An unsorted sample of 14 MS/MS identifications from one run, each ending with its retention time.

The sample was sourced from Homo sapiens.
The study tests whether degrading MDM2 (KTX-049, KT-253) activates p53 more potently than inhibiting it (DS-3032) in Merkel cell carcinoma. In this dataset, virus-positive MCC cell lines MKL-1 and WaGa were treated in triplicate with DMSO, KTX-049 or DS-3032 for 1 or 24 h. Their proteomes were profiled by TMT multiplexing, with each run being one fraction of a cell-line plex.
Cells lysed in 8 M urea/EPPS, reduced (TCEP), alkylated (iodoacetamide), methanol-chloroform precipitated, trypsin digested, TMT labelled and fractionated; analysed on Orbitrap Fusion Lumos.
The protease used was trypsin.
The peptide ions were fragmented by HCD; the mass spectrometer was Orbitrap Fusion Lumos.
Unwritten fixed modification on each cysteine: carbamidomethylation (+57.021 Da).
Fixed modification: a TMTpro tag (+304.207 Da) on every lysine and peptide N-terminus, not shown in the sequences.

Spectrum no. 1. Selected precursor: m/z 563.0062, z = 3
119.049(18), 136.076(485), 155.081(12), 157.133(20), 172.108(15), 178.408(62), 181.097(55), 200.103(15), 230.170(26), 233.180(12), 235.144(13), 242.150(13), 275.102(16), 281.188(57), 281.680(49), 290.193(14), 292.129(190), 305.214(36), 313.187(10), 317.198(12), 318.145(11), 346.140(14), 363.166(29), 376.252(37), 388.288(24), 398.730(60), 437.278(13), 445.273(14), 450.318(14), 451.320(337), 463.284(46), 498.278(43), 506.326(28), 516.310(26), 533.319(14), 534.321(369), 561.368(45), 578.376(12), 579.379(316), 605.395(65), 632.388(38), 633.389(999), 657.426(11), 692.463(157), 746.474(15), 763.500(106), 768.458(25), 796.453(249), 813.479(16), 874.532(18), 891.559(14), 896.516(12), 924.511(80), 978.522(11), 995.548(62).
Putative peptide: ASAVYQALQK [99%]
Fragment matches:
136.076  imm(Y)
172.108  internal-QA-28
200.103  internal-QA
242.150  internal-LQ
281.680  y2-17^2+
290.193  y2^2+
292.129  internal-YQ
305.214  whole tag
313.187  internal-QAL
363.166  internal-YQA
376.252  b1
445.273  b2-18
451.320  y1
463.284  b2
506.326  a3
516.310  b3-18
534.321  b3
561.368  y2-18
579.379  y2
605.395  a4
633.389  b4
692.463  y3
746.474  y4-17
763.500  y4
768.458  a5
796.453  b5
874.532  y5-17
891.559  y5
896.516  a6
924.511  b6
978.522  b7-17
995.548  b7
Retention time: 36.9 min

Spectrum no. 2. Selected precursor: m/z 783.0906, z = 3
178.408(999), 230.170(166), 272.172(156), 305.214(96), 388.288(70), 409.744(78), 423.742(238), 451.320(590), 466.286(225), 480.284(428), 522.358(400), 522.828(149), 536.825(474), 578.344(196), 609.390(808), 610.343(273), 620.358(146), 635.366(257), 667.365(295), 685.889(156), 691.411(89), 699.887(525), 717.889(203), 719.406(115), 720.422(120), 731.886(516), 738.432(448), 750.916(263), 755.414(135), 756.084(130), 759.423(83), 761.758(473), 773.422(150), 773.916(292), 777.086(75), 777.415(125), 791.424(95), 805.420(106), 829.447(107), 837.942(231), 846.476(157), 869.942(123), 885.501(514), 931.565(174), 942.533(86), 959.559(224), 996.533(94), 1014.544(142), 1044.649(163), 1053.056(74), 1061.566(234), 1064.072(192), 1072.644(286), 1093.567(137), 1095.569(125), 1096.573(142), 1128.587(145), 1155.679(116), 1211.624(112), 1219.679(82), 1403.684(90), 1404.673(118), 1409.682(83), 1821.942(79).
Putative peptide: RGEAQLLM(ox)NEFESAK [99%]
Fragment matches:
305.214  whole tag
423.742  b5^2+
451.320  y1
480.284  b6^2+
522.358  y2
536.825  b7^2+
609.390  y3
610.343  b8^2+
667.365  b9^2+
720.422  y4-18
731.886  b10^2+
738.432  y4
761.758  parent-64^3+
777.086  parent-18^3+
777.415  parent-17^3+
805.420  b11^2+
829.447  b5-17
846.476  b5
869.942  b12^2+
885.501  y5
931.565  a6
942.533  b6-17
959.559  b6
996.533  y6-18
1014.544  y6
1044.649  a7
1072.644  b7
1128.587  y7
1155.679  b8-64
1211.624  y8-64
1219.679  b8
Retention time: 35.2 min

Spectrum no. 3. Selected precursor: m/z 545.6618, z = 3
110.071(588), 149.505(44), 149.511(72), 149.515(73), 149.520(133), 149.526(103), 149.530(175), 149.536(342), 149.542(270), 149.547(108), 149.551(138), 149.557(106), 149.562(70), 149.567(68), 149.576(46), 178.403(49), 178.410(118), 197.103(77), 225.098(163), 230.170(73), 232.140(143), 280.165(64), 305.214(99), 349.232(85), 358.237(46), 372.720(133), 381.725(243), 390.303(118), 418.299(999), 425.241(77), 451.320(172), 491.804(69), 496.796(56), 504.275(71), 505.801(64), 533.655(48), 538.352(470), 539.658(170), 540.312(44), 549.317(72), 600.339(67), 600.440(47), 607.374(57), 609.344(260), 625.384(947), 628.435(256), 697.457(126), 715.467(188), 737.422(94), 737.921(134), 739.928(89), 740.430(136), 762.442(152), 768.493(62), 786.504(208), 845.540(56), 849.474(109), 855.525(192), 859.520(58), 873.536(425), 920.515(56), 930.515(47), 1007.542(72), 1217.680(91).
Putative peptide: LPISASHSSK [99%]
Fragment matches:
110.071  imm(H)
197.103  internal-SH-28
225.098  internal-SH
305.214  whole tag
372.720  y4-18^2+
381.725  y4^2+
390.303  a1
418.299  b1
425.241  y5^2+
451.320  y1
496.796  b7-18^2+
504.275  y7^2+
505.801  b7^2+
538.352  y2
539.658  parent-18^3+
540.312  b8-18^2+
549.317  b8^2+
600.339  y9-18^2+
600.440  a3
607.374  y3-18
609.344  y9^2+
625.384  y3
628.435  b3
697.457  b4-18
715.467  b4
762.442  y4
768.493  b5-18
786.504  b5
845.540  a6
849.474  y5
855.525  b6-18
873.536  b6
920.515  y6
1007.542  y7
1217.680  y9
Retention time: 16.4 min

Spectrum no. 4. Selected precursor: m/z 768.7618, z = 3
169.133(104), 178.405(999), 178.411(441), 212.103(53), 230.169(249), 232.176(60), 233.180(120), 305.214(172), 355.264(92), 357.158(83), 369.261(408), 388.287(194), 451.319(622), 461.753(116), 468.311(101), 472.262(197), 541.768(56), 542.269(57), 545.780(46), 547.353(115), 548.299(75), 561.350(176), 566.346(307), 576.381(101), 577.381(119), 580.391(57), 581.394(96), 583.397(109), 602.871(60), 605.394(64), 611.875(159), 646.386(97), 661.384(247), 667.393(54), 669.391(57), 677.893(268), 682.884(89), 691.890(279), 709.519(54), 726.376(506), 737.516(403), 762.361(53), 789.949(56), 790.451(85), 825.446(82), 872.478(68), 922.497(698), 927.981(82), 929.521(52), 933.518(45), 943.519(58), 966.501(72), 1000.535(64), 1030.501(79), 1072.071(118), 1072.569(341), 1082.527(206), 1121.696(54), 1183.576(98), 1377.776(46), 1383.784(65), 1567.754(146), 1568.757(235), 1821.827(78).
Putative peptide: KPTWTCPVCDK [99%]
Fragment matches:
305.214  whole tag
357.158  internal-CPV
369.261  b1^2+
451.319  y1
461.753  y5^2+
468.311  b3^2+
541.768  y6^2+
542.269  y6^2+ 13C
561.350  b4^2+
566.346  y2
602.871  b5-18^2+
611.875  b5^2+
682.884  b6-18^2+
691.890  b6^2+
709.519  a1
726.376  y3
737.516  b1
789.949  b8^2+
790.451  b8^2+ 13C
825.446  y4
922.497  y5
1082.527  y6
1121.696  b4
1183.576  y7
1567.754  y10
1568.757  y10 13C
Retention time: 26.6 min

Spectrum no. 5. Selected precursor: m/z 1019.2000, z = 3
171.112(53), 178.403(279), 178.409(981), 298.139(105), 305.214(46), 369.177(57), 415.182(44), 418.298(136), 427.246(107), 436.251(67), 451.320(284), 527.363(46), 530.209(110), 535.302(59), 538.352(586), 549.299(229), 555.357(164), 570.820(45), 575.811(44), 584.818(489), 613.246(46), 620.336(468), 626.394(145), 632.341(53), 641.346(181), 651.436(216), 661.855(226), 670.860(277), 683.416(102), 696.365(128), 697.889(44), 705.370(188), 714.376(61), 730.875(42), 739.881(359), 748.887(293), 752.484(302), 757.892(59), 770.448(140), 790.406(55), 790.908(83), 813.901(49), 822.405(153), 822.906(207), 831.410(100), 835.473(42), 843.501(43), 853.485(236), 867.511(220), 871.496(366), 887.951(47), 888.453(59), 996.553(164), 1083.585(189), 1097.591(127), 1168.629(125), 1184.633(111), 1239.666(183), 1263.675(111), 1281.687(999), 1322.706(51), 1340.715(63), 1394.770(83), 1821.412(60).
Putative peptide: LHAGSTPEAATSSM(ox)LPTSEDTLSK [99%]
Fragment matches:
298.139  internal-PEA
305.214  whole tag
369.177  internal-PEAA
415.182  internal-STPE
418.298  b1
427.246  b6-18^2+
436.251  b6^2+
451.320  y1
527.363  a2
530.209  internal-PTSED
538.352  y2
549.299  b8^2+
555.357  b2
575.811  b9-18^2+
584.818  b9^2+
620.336  b10^2+
626.394  b3
632.341  y9-18^2+
641.346  y9^2+
651.436  y3
661.855  b11-18^2+
670.860  b11^2+
683.416  b4
697.889  y10^2+
705.370  b12-18^2+
714.376  b12^2+
748.887  b13-18^2+
752.484  y4
757.892  b13^2+
770.448  b5
822.405  b14-18^2+
822.906  b14-18^2+ 13C
831.410  b14^2+
843.501  a6
853.485  b6-18
867.511  y5
871.496  b6
887.951  b15^2+
888.453  b15^2+ 13C
996.553  y6
1083.585  y7
1097.591  b8
1168.629  b9
1184.633  y8
1239.666  b10
1263.675  y9-18
1281.687  y9
1322.706  b11-18
1340.715  b11
1394.770  y10
Retention time: 28.4 min

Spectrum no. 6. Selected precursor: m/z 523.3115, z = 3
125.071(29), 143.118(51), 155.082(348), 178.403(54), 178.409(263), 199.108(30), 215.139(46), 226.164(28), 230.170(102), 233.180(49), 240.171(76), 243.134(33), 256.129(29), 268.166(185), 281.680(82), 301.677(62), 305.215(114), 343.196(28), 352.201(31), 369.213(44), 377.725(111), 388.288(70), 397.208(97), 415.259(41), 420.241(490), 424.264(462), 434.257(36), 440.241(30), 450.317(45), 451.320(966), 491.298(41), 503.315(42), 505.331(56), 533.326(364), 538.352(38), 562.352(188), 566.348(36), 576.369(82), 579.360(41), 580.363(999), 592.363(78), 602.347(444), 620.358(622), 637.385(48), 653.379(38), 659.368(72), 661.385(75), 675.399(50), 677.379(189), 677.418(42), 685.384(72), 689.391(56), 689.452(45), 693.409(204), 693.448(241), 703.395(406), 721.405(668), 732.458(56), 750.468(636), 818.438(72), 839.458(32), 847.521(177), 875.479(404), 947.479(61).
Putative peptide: DLSTPGLEK [99%]
Fragment matches:
155.082  internal-PG
199.108  internal-TP
215.139  internal-LE-28
226.164  y1^2+
243.134  internal-LE
256.129  internal-TPG
268.166  internal-PGL
281.680  y2-18^2+
305.215  whole tag
369.213  internal-TPGL
397.208  internal-PGLE
415.259  y5-18^2+
420.241  b1
424.264  y5^2+
451.320  y1
505.331  a2
533.326  b2
562.352  y2-18
580.363  y2
592.363  a3
602.347  b3-18
620.358  b3
693.409  a4
693.448  y3
703.395  b4-18
721.405  b4
732.458  y4-18
750.468  y4
847.521  y5
875.479  b6
Retention time: 26.8 min

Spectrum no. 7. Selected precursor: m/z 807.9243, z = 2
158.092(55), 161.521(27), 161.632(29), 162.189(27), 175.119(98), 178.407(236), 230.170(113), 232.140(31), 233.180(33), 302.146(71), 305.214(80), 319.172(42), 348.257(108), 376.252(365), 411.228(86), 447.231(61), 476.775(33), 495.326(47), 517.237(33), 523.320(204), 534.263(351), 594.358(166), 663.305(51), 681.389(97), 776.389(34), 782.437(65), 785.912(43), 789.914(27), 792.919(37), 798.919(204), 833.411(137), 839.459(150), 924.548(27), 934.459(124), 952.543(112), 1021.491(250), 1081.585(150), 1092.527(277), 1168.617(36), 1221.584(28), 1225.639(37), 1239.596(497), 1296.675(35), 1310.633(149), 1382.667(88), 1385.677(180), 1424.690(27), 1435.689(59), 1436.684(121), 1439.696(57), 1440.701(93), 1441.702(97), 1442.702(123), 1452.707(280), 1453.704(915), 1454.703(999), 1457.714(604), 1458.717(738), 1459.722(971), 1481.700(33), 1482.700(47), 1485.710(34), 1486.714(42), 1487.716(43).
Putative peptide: AFASTGLESGASGR [99%]
Fragment matches:
158.092  y1-17
175.119  y1
232.140  y2
302.146  y3-17
305.214  whole tag
319.172  y3
348.257  a1
376.252  b1
447.231  y5
495.326  a2
517.237  y6-17
523.320  b2
534.263  y6
594.358  b3
663.305  y7
681.389  b4
776.389  y8
782.437  b5
798.919  parent-18^2+
833.411  y9
839.459  b6
924.548  a7
934.459  y10
952.543  b7
1021.491  y11
1081.585  b8
1092.527  y12
1168.617  b9
1221.584  y13-18
1225.639  b10
1239.596  y13
1296.675  b11
Retention time: 16.3 min

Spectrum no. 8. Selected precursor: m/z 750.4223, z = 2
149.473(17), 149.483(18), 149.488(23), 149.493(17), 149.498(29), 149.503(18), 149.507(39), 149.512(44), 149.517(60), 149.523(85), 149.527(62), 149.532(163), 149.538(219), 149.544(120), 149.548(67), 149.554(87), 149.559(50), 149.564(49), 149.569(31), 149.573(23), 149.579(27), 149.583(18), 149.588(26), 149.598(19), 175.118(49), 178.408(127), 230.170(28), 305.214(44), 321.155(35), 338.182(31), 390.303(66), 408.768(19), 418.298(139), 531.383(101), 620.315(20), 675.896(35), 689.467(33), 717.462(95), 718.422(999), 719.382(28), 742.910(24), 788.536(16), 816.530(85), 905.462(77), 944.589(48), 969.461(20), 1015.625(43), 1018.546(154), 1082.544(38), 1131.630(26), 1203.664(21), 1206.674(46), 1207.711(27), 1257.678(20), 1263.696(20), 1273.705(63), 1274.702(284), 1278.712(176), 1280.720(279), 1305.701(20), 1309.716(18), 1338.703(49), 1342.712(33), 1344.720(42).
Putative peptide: ILWVQAM(ox)YR [99%]
Fragment matches:
175.118  y1
305.214  whole tag
321.155  y2-17
338.182  y2
390.303  a1
418.298  b1
531.383  b2
620.315  y5-64
689.467  a3
717.462  b3
718.422  parent-64^2+
719.382  y6-64
788.536  a4
816.530  b4
905.462  y7-64
944.589  b5
969.461  y7
1015.625  b6
1018.546  y8-64
1082.544  y8
Retention time: 49.4 min

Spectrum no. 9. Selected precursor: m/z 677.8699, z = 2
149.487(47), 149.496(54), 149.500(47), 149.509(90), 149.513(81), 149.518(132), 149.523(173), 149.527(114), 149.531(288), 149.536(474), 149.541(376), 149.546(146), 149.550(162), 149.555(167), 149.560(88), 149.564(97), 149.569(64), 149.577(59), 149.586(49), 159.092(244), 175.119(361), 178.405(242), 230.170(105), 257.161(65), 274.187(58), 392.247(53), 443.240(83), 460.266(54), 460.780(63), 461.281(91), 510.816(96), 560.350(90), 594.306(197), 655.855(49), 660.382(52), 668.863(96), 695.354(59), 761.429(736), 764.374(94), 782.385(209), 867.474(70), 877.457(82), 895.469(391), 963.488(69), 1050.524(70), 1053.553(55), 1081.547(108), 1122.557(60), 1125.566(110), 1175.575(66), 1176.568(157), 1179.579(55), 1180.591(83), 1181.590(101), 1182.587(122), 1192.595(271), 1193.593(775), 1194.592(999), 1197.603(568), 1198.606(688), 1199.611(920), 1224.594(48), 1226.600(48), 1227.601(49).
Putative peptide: SSDTSLWVR [99%]
Fragment matches:
159.092  imm(W)
175.119  y1
257.161  y2-17
274.187  y2
392.247  b1
443.240  y3-17
460.266  y3
594.306  b3
660.382  y5
668.863  parent-18^2+
695.354  b4
761.429  y6
764.374  b5-18
782.385  b5
867.474  a6
877.457  b6-18
895.469  b6
963.488  y8
1053.553  a7
1081.547  b7
Retention time: 20.7 min

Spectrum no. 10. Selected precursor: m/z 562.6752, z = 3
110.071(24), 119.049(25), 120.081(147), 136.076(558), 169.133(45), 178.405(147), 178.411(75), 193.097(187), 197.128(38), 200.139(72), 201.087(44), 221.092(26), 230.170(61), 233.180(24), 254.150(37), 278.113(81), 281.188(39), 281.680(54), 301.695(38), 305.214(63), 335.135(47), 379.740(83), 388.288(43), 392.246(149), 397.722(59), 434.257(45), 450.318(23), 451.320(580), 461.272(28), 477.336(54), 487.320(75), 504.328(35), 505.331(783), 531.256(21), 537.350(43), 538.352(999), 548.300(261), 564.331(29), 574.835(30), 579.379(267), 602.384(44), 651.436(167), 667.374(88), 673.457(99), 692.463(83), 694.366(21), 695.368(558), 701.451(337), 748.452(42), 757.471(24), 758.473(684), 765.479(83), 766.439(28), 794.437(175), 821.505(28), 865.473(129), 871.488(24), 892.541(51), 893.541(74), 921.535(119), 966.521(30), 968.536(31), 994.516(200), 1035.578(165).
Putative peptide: SLPVGYNISK [99%]
Fragment matches:
136.076  imm(Y)
169.133  internal-PV-28
193.097  internal-GY-28
197.128  internal-PV
221.092  internal-GY
254.150  internal-PVG
278.113  internal-YN
305.214  whole tag
335.135  internal-GYN
392.246  b1
451.320  y1
477.336  a2
487.320  b2-18
505.331  b2
531.256  internal-PVGYN
538.352  y2
602.384  b3
651.436  y3
673.457  a4
701.451  b4
748.452  y4-17
758.473  b5
765.479  y4
893.541  a6
921.535  b6
968.536  y6-17
1035.578  b7
Retention time: 38.2 min

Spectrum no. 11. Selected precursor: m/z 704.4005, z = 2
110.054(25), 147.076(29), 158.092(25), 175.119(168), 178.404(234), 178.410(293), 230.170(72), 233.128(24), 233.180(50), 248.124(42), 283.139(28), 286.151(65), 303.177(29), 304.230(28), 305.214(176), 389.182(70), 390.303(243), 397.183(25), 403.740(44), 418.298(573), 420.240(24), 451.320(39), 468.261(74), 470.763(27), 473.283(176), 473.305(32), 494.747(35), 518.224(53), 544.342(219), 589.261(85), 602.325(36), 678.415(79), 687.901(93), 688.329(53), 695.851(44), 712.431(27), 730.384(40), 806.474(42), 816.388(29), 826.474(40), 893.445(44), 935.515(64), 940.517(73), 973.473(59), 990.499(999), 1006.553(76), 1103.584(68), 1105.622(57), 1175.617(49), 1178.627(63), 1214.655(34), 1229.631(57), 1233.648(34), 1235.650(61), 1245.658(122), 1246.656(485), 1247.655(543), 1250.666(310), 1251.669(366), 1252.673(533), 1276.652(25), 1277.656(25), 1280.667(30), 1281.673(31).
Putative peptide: LPYQEAVQR [99%]
Fragment matches:
158.092  y1-17
175.119  y1
286.151  y2-17
303.177  y2
305.214  whole tag
389.182  internal-PYQ
390.303  a1
418.298  b1
473.283  y4
518.224  internal-PYQE
589.261  internal-PYQEA
602.325  y5
678.415  b3
688.329  internal-PYQEAV
730.384  y6
806.474  b4
893.445  y7
935.515  b5
973.473  y8-17
990.499  y8
1006.553  b6
1105.622  b7
Retention time: 18.2 min

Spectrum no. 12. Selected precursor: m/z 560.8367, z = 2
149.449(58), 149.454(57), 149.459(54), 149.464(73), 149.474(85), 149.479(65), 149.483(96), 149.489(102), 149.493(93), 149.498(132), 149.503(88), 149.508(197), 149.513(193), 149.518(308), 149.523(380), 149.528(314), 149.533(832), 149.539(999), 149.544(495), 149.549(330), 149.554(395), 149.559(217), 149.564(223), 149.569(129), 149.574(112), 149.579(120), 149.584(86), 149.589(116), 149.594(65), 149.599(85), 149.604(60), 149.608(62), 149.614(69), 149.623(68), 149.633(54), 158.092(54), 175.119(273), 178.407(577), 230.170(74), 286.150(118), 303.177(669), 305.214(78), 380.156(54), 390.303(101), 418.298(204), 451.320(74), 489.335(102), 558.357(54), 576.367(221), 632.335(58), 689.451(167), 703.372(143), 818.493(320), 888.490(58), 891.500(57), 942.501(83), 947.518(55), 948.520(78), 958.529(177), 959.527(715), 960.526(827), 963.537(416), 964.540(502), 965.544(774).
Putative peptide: IASLEQR [99%]
Fragment matches:
158.092  y1-17
175.119  y1
286.150  y2-17
303.177  y2
305.214  whole tag
390.303  a1
418.298  b1
489.335  b2
558.357  b3-18
576.367  b3
632.335  y5
689.451  b4
703.372  y6
818.493  b5
Retention time: 14.5 min

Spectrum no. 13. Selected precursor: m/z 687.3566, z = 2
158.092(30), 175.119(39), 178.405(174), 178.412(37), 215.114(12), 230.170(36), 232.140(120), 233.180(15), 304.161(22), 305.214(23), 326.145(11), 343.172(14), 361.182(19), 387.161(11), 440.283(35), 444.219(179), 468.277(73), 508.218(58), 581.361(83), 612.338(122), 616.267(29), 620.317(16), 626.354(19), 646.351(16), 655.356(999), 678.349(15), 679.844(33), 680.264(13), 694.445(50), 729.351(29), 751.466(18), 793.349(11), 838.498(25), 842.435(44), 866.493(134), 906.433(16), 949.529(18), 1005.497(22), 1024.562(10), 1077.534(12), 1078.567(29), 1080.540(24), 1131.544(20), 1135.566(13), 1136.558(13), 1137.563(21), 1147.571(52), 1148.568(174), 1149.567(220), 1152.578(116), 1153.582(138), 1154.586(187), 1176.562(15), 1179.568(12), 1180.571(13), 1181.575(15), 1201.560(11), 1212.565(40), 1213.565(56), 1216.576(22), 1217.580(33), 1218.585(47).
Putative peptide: YLLGDM(ox)EGR [99%]
Fragment matches:
158.092  y1-17
175.119  y1
215.114  y2-17
232.140  y2
305.214  whole tag
343.172  y3-18
361.182  y3
440.283  a1
444.219  y4-64
468.277  b1
508.218  y4
581.361  b2
616.267  y6-64
655.356  parent-64^2+
678.349  parent-18^2+
680.264  y6
694.445  b3
729.351  y7-64
751.466  b4
793.349  y7
838.498  a5
842.435  y8-64
866.493  b5
906.433  y8
949.529  b6-64
1078.567  b7-64
1181.575  b8-18
Retention time: 19.8 min

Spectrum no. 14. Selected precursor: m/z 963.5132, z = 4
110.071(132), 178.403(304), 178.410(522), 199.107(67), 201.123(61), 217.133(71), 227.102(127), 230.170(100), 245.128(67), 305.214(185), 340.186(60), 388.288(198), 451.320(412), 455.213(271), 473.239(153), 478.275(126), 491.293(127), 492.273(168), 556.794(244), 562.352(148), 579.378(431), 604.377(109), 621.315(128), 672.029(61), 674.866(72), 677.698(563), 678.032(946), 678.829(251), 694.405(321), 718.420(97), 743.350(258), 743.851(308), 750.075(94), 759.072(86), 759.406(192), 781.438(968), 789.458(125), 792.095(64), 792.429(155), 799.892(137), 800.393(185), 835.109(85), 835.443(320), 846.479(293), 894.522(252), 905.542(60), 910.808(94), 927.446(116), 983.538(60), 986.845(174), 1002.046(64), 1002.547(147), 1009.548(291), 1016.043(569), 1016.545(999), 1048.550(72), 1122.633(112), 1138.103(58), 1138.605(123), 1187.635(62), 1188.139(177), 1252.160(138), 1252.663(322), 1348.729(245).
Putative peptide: WINAGHEEDELKPFVEPELDISDQK [99%]
Fragment matches:
110.071  imm(H)
199.107  internal-EP-28
201.123  internal-IS
217.133  internal-PF-28
227.102  internal-EP
245.128  internal-PF
305.214  whole tag
340.186  internal-PEL
451.320  y1
455.213  internal-VEPE
473.239  internal-PFVE
491.293  b1
492.273  b6^2+
556.794  b7^2+
562.352  y2-17
579.378  y2
604.377  b2
621.315  b8^2+
674.866  y9^2+
677.698  b12^3+
678.032  b12^3+ 13C
678.829  b9^2+
694.405  y3
718.420  b3
743.350  b10^2+
743.851  b10^2+ 13C
759.072  b14^3+
759.406  b14^3+ 13C
781.438  y4
789.458  b4
792.095  b15^3+
792.429  b15^3+ 13C
799.892  b11^2+
800.393  b11^2+ 13C
835.109  b16^3+
846.479  b5
894.522  y5
983.538  b6
1009.548  y6
1016.043  b12^2+
1016.545  b12^2+ 13C
1122.633  y7
1138.103  b14^2+
1138.605  b14^2+ 13C
1187.635  b15^2+
1252.160  b16^2+
1252.663  b16^2+ 13C
1348.729  y9
Retention time: 73.1 min